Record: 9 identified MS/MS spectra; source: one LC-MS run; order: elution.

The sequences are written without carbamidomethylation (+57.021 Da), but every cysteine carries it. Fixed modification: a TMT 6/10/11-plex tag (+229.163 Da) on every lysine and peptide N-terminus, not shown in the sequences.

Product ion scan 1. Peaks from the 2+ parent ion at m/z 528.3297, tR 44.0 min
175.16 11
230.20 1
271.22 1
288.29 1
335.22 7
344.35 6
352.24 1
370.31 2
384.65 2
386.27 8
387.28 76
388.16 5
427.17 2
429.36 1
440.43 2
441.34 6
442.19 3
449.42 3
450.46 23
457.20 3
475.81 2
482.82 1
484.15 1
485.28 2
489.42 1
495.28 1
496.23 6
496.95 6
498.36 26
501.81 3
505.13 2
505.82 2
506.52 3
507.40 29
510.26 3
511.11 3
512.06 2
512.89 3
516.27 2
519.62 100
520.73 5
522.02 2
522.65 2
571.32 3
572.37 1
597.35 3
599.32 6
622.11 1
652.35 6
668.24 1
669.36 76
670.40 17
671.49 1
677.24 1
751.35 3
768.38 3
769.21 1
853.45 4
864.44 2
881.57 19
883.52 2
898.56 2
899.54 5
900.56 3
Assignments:
175.16 → y1 +R
387.28 → y3 +VL
599.32 → y5 +PD
670.40 → y6 +A
386.27 → b1 +R
457.20 → b2 +A
669.36 → b4 +PD
768.38 → b5 +V
881.57 → b6 +L
440.43 → b2-17
751.35 → b5-17
864.44 → b6-17
519.62 → prec-18^2+
388.16 → y3 M+1
671.49 → y6 M+1
769.21 → b5 M+1
Candidate: RAPDVLR
Estimated probability: 99%
Alternative assignments: none
Molecular formula: C43[13C]4H83N14[15N]O12 | Monoisotopic mass: 1054.6450 Da | Mass error: -0.2 ppm | Share of listed intensity explained: 62% | Species: Paratrimastix pyriformis | Observed mass: 1054.645 Da

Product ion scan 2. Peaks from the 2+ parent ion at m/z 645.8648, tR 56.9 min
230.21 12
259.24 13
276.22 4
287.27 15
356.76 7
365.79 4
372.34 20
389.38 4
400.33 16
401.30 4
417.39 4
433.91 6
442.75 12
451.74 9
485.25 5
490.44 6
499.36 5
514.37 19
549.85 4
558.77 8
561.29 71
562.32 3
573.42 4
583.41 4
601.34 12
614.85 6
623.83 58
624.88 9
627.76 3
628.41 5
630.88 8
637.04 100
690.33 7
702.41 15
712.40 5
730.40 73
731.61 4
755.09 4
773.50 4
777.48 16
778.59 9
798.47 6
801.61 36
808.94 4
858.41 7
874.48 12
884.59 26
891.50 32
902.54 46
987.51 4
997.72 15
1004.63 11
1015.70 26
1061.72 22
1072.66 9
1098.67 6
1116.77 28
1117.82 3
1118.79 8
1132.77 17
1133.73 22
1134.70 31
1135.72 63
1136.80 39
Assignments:
276.22 → y2 +TR
490.44 → y4 +TI
561.29 → y5 +A
690.33 → y6 +E
777.48 → y7 +S
891.50 → y8 +N
1004.63 → y9 +I
287.27 → b1 +G
400.33 → b2 +I
514.37 → b3 +N
601.34 → b4 +S
730.40 → b5 +E
801.61 → b6 +A
902.54 → b7 +T
1015.70 → b8 +I
1116.77 → b9 +T
874.48 → y8-17
583.41 → b4-18
712.40 → b5-18
884.59 → b7-18
1098.67 → b9-18
372.34 → a2
573.42 → a4
702.41 → a5
773.50 → a6
259.24 → a1 or y2-17
637.04 → prec-18^2+
401.30 → b2 M+1
562.32 → y5 M+1
778.59 → y7 M+1
1117.82 → b9 M+1
Candidate: GINSEATITR
Estimated probability: 99%
Alternative assignments: none
Molecular formula: C51[13C]4H96N15[15N]O19 | Monoisotopic mass: 1289.7142 Da | Mass error: +0.6 ppm | Share of listed intensity explained: 60% | Species: Paratrimastix pyriformis | Observed mass: 1289.715 Da

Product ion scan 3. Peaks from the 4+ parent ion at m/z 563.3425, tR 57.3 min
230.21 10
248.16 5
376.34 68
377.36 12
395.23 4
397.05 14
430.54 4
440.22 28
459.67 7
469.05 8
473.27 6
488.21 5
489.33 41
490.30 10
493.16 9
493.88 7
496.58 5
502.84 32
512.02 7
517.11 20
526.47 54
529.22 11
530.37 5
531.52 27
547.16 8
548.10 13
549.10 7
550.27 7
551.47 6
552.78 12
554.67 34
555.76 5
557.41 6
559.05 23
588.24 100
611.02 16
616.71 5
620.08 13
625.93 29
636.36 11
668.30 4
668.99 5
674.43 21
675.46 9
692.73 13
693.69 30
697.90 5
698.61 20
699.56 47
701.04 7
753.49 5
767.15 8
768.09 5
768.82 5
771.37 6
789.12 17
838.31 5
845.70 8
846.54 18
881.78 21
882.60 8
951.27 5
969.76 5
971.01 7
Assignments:
376.34 → y1 +K
489.33 → y2 +L
674.43 → y4 +NA
846.54 → y6 +TA
517.11 → y10^3+
636.36 → y11^3+ +K
469.05 → b6^3+
753.49 → b7^2+ +T
502.84 → b7^3+
789.12 → b8^2+ +A
526.47 → b8^3+
881.78 → b10^2+ +NA
588.24 → b10^3+
625.93 → b11^3+ +L
559.05 → prec-18^4+
377.36 → y1 M+1
490.30 → y2 M+1
675.46 → y4 M+1
Candidate: DKKEESTANALK
Estimated probability: 99%
Alternative assignments: none
Molecular formula: C87[13C]16H176N20[15N]4O30 | Monoisotopic mass: 2249.3402 Da | Mass error: +0.3 ppm | Share of listed intensity explained: 51% | Species: Paratrimastix pyriformis | Observed mass: 2249.341 Da

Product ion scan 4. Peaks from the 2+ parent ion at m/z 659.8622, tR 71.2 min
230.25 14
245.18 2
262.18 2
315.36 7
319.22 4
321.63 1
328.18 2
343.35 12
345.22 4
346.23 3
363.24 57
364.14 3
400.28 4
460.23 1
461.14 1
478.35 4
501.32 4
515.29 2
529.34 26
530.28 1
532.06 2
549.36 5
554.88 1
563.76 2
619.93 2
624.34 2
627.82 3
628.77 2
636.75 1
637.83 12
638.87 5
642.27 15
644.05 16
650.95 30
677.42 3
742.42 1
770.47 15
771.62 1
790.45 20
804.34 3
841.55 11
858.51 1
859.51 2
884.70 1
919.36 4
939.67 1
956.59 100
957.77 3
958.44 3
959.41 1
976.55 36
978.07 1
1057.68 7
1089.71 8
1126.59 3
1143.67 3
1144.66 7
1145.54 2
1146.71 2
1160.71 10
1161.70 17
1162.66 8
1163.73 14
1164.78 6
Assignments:
262.18 → y2 +SR
363.24 → y3 +T
478.35 → y4 +D
549.36 → y5 +A
677.42 → y6 +Q
790.45 → y7 +L
919.36 → y8 +E
976.55 → y9 +G
343.35 → b1 +I
400.28 → b2 +G
529.34 → b3 +E
642.27 → b4 +L
770.47 → b5 +Q
841.55 → b6 +A
956.59 → b7 +D
1057.68 → b8 +T
1144.66 → b9 +S
345.22 → y3-18
958.44 → y9-18
624.34 → b4-18
1126.59 → b9-18
315.36 → a1
501.32 → a3
650.95 → prec-18^2+
364.14 → y3 M+1
530.28 → b3 M+1
771.62 → b5 M+1
957.77 → b7 M+1
1145.54 → b9 M+1
Candidate: IGELQADTSR
Estimated probability: 99%
Alternative assignments: none
Molecular formula: C52[13C]4H96N15[15N]O20 | Monoisotopic mass: 1317.7091 Da | Mass error: +0.5 ppm | Share of listed intensity explained: 71% | Species: Paratrimastix pyriformis | Observed mass: 1317.710 Da

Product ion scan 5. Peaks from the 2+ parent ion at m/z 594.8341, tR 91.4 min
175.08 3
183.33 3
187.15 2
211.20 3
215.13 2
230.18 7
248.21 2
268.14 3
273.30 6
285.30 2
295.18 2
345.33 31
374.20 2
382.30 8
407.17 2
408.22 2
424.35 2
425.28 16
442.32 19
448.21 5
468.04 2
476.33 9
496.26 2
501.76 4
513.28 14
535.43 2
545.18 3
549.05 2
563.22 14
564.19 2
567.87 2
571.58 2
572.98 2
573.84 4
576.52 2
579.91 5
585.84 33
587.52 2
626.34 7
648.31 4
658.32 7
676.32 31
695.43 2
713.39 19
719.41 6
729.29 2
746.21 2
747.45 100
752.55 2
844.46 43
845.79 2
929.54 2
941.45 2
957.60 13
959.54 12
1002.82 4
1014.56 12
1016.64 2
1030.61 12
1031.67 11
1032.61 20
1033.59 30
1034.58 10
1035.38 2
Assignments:
175.08 → y1 +R
345.33 → y3 +LG
442.32 → y4 +P
513.28 → y5 +A
626.34 → y6 +L
713.39 → y7 +S
844.46 → y8 +M
476.33 → b2 +DM
563.22 → b3 +S
676.32 → b4 +L
747.45 → b5 +A
957.60 → b7 +PL
1014.56 → b8 +G
215.13 → y2-17
425.28 → y4-17
545.18 → b3-18
658.32 → b4-18
448.21 → a2
648.31 → a4
719.41 → a5
585.84 → prec-18^2+
564.19 → b3 M+1
Candidate: DMSLAPLGR
Estimated probability: 99%
Alternative assignments: none
Molecular formula: C48[13C]4H90N13[15N]O15S | Monoisotopic mass: 1187.6535 Da | Mass error: +0.1 ppm | Share of listed intensity explained: 67% | Species: Paratrimastix pyriformis | Observed mass: 1187.654 Da

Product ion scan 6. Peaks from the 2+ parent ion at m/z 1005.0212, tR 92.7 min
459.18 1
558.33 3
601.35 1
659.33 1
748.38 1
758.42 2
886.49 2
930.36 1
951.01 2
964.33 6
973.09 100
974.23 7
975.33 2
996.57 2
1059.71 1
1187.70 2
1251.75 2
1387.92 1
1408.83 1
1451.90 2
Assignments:
601.35 → y6
748.38 → y7 +F
1251.75 → y11
558.33 → b4
1408.83 → b11
Candidate: GTAVTVQEM[Oxidation]VFGNTGPR
Estimated probability: 90%
Alternative assignments: none
Molecular formula: C83[13C]4H142N23[15N]O28S | Monoisotopic mass: 2008.0251 Da | Mass error: +1.4 ppm | Share of listed intensity explained: 6% | Species: Paratrimastix pyriformis | Observed mass: 2008.028 Da

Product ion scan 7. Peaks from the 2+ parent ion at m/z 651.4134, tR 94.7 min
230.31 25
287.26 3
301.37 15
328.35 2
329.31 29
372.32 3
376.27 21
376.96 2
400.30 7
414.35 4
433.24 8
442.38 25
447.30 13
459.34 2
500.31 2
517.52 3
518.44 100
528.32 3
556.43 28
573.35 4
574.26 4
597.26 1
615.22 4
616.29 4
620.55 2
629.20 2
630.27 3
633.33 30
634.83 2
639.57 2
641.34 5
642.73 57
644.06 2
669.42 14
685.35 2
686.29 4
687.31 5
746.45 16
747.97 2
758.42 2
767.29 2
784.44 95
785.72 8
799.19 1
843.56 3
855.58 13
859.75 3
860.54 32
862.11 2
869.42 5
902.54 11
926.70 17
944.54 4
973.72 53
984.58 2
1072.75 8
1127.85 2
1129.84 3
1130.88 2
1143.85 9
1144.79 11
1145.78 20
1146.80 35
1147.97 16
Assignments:
376.27 → y1 +K
447.30 → y2 +A
518.44 → y3 +A
633.33 → y4 +D
746.45 → y5 +L
860.54 → y6 +N
973.72 → y7 +L
329.31 → b1 +V
442.38 → b2 +L
556.43 → b3 +N
669.42 → b4 +L
784.44 → b5 +D
855.58 → b6 +A
926.70 → b7 +A
843.56 → y6-17
301.37 → a1
414.35 → a2
528.32 → a3
642.73 → prec-18^2+
Candidate: VLNLDAAK
Estimated probability: 99%
Alternative assignments: none
Molecular formula: C53[13C]8H106N12[15N]2O16 | Monoisotopic mass: 1300.8120 Da | Mass error: +0.2 ppm | Share of listed intensity explained: 69% | Species: Paratrimastix pyriformis | Observed mass: 1300.812 Da

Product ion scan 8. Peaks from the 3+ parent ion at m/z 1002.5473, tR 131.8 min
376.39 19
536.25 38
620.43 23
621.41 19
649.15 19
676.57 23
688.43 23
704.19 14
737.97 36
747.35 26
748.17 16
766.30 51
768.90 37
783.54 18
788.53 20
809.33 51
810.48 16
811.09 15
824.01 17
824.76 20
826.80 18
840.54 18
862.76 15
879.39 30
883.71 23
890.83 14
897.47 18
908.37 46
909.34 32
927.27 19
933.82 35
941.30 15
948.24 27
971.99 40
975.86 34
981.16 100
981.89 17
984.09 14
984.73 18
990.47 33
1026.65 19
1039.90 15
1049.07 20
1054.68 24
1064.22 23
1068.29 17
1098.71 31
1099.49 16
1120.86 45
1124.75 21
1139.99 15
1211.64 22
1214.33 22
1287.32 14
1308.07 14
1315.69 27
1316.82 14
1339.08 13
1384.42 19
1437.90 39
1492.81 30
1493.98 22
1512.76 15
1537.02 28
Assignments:
376.39 → y1 +K
766.30 → y5
879.39 → y6 +L
1026.65 → y7 +M[Oxidation]
1512.76 → y12
747.35 → b9^2+
826.80 → b11^2+ +AS
883.71 → b12^2+ +N
933.82 → b13^2+ +T
990.47 → b14^2+ +L
1064.22 → b15^2+ +M[Oxidation]
1120.86 → b16^2+ +L
1287.32 → b19^2+ +GEF
1315.69 → b20^2+ +G
Candidate: LKPSSMYLDASNTLM[Oxidation]LGEFGK
Estimated probability: 99%
Alternative assignments: none
Molecular formula: C126[13C]12H224N27[15N]3O39S2 | Monoisotopic mass: 3004.6222 Da | Mass error: -0.7 ppm | Share of listed intensity explained: 24% | Species: Paratrimastix pyriformis | Observed mass: 3004.620 Da

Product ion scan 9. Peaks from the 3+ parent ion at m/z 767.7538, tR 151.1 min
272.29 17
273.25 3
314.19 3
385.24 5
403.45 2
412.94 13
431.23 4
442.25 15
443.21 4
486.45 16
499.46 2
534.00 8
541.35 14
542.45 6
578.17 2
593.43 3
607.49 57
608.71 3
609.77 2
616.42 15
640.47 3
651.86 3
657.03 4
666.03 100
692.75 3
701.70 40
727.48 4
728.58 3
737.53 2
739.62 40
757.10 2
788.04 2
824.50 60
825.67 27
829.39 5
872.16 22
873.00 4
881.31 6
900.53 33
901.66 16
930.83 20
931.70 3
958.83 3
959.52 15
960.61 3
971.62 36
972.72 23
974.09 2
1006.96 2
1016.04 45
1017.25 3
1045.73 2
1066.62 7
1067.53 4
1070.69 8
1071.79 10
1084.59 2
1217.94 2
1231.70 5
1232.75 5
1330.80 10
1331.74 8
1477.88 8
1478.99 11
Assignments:
272.29 → y2 +PR
385.24 → y3 +I
442.25 → y4 +G
541.35 → y5 +V
640.47 → y6 +V
727.48 → y7 +S
824.50 → y8 +P
412.94 → y8^2+
971.62 → y9 +F
486.45 → y9^2+
1070.69 → y10 +V
1217.94 → y11 +F
701.70 → y13^2+ +PS
829.39 → b7
900.53 → b8 +A
1084.59 → b10 +PS
1231.70 → b11 +F
616.42 → b11^2+
1330.80 → b12 +V
666.03 → b12^2+
1477.88 → b13 +F
739.62 → b13^2+
788.04 → b14^2+ +P
930.83 → b17^2+ +SVV
1016.04 → b19^2+ +GI
1066.62 → b10-18
534.00 → b10-18^2+
607.49 → b11-18^2+
657.03 → b12-18^2+
872.16 → b16-18^2+ or y17-17^2+
443.21 → y4 M+1
825.67 → y8 M+1
901.66 → b8 M+1
1067.53 → b10-18 M+1
1331.74 → b12 M+1
Candidate: AGLAGDDAPSFVFPSVVGIPR
Estimated probability: 99%
Alternative assignments: none
Molecular formula: C103[13C]4H166N25[15N]O30 | Monoisotopic mass: 2300.2368 Da | Mass error: +1.2 ppm | Share of listed intensity explained: 83% | Species: Paratrimastix pyriformis | Observed mass: 2300.240 Da

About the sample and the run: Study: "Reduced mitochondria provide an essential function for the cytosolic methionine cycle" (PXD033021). The sample comes from Paratrimastix pyriformis. The study maps the subcellular proteome of the free-living anaerobic flagellate Paratrimastix pyriformis, which has reduced mitochondria, using LOPIT. Differential centrifugation fractions were TMT-labelled, pooled into one multiplex and split into high-pH reversed-phase fractions, to assign proteins to organelles including those of one-carbon folate metabolism. The sample: material: cells; tmt channels: differential centrifugation subcellular fractions (LOPIT). Peptides were generated by digestion with trypsin. The measurements used Orbitrap Fusion as the mass spectrometer and CID for fragmentation. The fragment scans are low resolution (about ±0.5 m/z).